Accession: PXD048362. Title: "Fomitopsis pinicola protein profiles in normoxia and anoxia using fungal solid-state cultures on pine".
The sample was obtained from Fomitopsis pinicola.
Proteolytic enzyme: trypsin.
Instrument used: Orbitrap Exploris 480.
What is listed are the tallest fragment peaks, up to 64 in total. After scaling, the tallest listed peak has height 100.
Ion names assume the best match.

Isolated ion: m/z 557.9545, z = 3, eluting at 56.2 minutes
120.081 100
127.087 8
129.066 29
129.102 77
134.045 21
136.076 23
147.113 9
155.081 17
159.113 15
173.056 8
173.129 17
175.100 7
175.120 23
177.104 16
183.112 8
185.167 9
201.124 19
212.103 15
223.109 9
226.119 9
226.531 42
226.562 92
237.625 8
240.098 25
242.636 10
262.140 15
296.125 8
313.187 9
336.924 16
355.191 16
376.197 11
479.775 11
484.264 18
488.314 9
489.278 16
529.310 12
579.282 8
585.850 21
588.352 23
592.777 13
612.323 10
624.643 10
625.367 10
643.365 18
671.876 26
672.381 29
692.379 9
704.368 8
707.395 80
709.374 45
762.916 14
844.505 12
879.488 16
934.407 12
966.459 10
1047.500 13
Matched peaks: F immonium at 120.081, y1 at 134.045, Y immonium at 136.076, b2 at 173.056, y2 at 262.140, y5^2 at 313.187, y4 at 488.314, b10^2 at 592.777, y5 at 625.367, b8 at 934.407, b9 at 1047.500
Suggested sequence: DGSFHYVQIHLIKD
Posterior probability: 75%
Measured neutral mass: 1670.842 Da